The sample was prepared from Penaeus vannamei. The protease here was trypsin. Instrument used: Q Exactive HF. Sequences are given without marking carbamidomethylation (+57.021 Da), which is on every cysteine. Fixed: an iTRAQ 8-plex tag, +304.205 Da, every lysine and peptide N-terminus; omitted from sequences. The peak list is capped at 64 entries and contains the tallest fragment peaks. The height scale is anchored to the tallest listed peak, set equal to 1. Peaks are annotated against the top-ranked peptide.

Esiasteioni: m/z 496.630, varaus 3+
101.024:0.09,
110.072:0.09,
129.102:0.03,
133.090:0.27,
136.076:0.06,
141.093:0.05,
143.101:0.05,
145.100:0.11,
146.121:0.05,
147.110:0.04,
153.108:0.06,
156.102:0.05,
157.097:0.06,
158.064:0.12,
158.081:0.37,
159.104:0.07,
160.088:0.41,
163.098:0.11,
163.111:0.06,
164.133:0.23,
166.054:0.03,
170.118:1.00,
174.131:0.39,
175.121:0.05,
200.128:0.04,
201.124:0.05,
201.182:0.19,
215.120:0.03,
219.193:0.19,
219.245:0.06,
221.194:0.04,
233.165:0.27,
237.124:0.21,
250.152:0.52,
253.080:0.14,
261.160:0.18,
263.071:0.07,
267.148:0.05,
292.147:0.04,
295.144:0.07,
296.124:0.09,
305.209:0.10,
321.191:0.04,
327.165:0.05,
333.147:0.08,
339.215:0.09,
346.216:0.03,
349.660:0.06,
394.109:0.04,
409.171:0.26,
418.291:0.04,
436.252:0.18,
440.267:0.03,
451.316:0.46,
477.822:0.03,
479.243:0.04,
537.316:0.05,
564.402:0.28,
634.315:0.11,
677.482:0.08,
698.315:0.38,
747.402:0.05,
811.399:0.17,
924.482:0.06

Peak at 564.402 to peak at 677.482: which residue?
Observed difference: 113.080. Matching residue: leucine or isoleucine (L/I). Residue mass: 113.084.

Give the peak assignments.
y1 451.316
y2 564.402
y3 677.482
b1 436.252
b3 698.315
b4 811.399
b5 924.482
b3-CH4SO 634.315
b4-CH4SO 747.402

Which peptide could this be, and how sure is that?
MM(ox)DLLLK
Estimated confidence: confident

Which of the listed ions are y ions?
y1, y2 and y3.

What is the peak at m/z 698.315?
That peak, m/z 698.315, is b3: the first 3 residues (MMD), charge 1+.

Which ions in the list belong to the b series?
b1, b3, b4 and b5.